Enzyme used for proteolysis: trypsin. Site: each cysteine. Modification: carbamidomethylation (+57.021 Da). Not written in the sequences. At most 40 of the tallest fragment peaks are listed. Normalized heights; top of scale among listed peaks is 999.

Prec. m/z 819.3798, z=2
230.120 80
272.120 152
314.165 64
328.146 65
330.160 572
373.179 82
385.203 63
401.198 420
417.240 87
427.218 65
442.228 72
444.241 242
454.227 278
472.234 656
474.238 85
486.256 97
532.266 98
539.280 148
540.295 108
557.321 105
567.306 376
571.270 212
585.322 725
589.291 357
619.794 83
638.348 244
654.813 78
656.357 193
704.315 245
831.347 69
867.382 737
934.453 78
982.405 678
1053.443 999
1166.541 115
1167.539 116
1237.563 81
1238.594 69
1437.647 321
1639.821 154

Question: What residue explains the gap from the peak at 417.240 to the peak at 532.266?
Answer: They sit 115.026 apart, and that matches aspartate (D) (residue mass 115.027).

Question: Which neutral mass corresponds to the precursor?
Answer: It is 1636.745 Da, since (m/z − 1.00728) × 2 gives that value.

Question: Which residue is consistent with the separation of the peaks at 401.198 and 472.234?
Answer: Here the gap is 71.036, a match for alanine (A) with its residue mass of 71.037.

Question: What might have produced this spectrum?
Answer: TVEAALADYDGDEIR
P(correct): 0.99

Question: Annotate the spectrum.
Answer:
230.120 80 unknown
272.120 152 unknown
314.165 64 unknown
328.146 65 unknown
330.160 572 b3
373.179 82 unknown
385.203 63 internal-EAAL
401.198 420 b4
417.240 87 y3
427.218 65 unknown
442.228 72 unknown
444.241 242 a5
454.227 278 b5-H2O
472.234 656 b5
474.238 85 unknown
486.256 97 unknown
532.266 98 y4
539.280 148 unknown
540.295 108 unknown
557.321 105 unknown
567.306 376 b6-H2O
571.270 212 unknown
585.322 725 b6
589.291 357 y5
619.794 83 unknown
638.348 244 b7-H2O
654.813 78 y12^2+
656.357 193 b7
704.315 245 y6
831.347 69 unknown
867.382 737 y7
934.453 78 b9
982.405 678 y8
1053.443 999 y9
1166.541 115 y10
1167.539 116 y10 isotope
1237.563 81 y11
1238.594 69 unknown
1437.647 321 y13
1639.821 154 unknown

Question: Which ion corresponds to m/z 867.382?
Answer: The identity of the m/z 867.382 peak is y7: the last 7 residues (YDGDEIR), charge 1+.

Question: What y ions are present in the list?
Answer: y3, y4, y5, y6, y7, y8, y9, y10, y11, y12 and y13.

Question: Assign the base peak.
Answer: The m/z 1053.443 peak is y9, meaning the last 9 residues (ADYDGDEIR), charge 1+.